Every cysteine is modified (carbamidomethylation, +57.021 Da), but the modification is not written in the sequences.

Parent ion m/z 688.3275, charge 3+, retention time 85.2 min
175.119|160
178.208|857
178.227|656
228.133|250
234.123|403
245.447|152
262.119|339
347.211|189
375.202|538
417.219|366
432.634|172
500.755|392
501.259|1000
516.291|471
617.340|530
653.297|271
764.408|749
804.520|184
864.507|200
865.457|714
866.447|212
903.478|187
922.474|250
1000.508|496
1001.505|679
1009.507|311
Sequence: NFLYDIAGCSGTFTVQNR (secure)
PTMs: only the fixed ones
Monoisotopic mass: 2061.9578 Da
Error: +1.4 ppm
Bond coverage: 11 of 17
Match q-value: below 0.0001
Peak assignments: 764.41 y6 | 865.46 y7 | 375.20 b3 | 617.34 y5 | 516.29 y4 | 234.12 a2 | 417.22 y3 | 262.12 b2 | 1009.51 y9 | 653.30 b5 | 228.13 internal VQ | 922.47 y8 | 347.21 a3 | 175.12 y1

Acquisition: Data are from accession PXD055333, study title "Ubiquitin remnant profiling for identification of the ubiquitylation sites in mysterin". organism=Homo sapiens. Conditions of this sample: strain: HEK293T; material: cells; genotype: mysterin RING finger and ATPase mutant (H4014N/K2426A/K2775A) overexpression; extract: K-ε-GG ubiquitin remnant peptide enrichment. Enzyme: trypsin. Mass spectrometer: Orbitrap Fusion Lumos. Fragmentation method: HCD.